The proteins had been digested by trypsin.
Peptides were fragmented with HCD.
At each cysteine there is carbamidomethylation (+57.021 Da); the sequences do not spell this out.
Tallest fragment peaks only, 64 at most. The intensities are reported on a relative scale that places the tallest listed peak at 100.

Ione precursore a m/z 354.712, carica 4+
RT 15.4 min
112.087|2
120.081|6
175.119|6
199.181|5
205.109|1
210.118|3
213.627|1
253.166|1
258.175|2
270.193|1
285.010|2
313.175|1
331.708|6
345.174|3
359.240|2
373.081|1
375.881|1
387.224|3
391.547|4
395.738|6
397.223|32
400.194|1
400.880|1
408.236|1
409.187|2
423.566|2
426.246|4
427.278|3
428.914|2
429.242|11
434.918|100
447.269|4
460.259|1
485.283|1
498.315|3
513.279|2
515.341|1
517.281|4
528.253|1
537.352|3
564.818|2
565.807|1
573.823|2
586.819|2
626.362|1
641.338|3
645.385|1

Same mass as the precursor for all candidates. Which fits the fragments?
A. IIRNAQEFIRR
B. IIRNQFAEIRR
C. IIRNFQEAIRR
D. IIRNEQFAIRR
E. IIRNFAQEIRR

D
Matched ions (b and y): 5 for A, 5 for B, 7 for C, 10 for D and 5 for E.

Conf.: 0.99
Fragment annotation: 175.12 -> y_1, 515.34 -> y_4, 258.18 -> y_4 2+, 331.71 -> y_5 2+, 395.74 -> y_6 2+, 460.26 -> y_7 2+, 517.28 -> y_8 2+, 397.22 -> y_9 3+, 434.92 -> y_10 3+, 626.36 -> b_5, 427.28 -> y_3-NH3, 498.32 -> y_4-NH3, 645.39 -> y_5-NH3, 387.22 -> y_6-NH3 2+, 586.82 -> y_9-NH3 2+, 199.18 -> a_2, 270.19 -> internal IR, 400.19 -> internal RNE, 513.28 -> internal IRNE, 528.25 -> internal RNEQ, 112.09 -> immonium R-NH3, 120.08 -> immonium F